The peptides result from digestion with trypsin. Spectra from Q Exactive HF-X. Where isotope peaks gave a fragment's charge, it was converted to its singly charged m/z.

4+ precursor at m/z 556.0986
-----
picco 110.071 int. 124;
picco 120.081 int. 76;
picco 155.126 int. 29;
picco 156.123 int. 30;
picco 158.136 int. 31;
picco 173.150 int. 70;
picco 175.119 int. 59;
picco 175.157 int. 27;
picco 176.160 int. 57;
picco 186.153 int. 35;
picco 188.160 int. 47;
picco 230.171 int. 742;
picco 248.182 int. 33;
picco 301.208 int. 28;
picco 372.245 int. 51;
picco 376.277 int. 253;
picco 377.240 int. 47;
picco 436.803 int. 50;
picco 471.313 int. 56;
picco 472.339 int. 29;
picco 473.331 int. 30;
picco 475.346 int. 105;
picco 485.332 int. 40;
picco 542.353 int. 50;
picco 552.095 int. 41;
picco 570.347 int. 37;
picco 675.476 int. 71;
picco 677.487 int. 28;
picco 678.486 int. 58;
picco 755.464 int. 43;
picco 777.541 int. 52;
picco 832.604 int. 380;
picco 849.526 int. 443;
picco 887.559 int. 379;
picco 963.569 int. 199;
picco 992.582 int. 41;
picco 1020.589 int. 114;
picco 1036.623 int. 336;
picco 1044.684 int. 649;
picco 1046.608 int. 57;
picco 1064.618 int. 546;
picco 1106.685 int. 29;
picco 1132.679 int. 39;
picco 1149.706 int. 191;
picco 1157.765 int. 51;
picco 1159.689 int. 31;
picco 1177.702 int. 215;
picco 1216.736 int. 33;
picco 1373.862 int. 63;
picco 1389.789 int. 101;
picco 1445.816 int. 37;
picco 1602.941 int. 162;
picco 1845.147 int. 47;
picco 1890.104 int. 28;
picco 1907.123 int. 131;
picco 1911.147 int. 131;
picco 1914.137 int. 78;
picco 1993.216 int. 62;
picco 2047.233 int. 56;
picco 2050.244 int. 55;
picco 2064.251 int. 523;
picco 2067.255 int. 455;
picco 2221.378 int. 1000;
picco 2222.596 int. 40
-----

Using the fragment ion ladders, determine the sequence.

Neutral precursor mass: 2220.365 Da, from m/z 556.0986 at charge 4+.

y ladder (C-terminus first), start = water + proton (19.018):
y1 376.277: +357.259 = K(+229.16)
y2 475.346: +99.069 = V
y3 832.604: +357.258 = K(+229.16)
y5 1044.684: +212.080 = a gap that could be D + P
y6 1157.765: +113.081 = L/I
y? 1845.147: +687.382 = an unassigned stretch
Beyond the last y ion, up to the whole peptide (MH+): 376.23 = F with the terminal +229.16

With a proton (1.007) as the starting point, the b ladder from the N-terminus reads:
b1 377.240: +376.233 = F with the terminal +229.16
b3 849.526: +472.286 = a gap that could be D + K(+229.16)
b4 963.569: +114.043 = N
b5 1064.618: +101.049 = T
b6 1177.702: +113.084 = L/I
b8 1389.789: +212.087 = a gap that could be D + P
From the last b ion to the whole peptide (MH+ - H2O): 813.57 = an unassigned stretch

Putting the steps together: [TMT6plex]-F[472.286]NTL[212.087]K[TMT6plex]VK[TMT6plex]. This is not a full sequence. Each L may be isoleucine.

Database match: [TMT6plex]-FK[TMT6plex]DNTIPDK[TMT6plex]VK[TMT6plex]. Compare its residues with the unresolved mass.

- K[TMT6plex]D: calculated 472.285, observed 472.286
- PD: calculated 212.080, observed 212.087
Whole peptide: calculated 2220.365 Da, measured 2220.365.

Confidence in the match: confident
Labelled peaks:
120.081  imm(F)
230.171  intact tag
376.277  y_1
377.240  b_1
475.346  y_2
570.347  internal PDK[TMT6plex]
832.604  y_3
849.526  b_3
963.569  b_4
1036.623  a_5
1044.684  y_5
1046.608  b_5-H2O
1064.618  b_5
1149.706  a_6
1157.765  y_6
1159.689  b_6-H2O
1177.702  b_6
1389.789  b_8
1845.147  y_10
2221.378  prec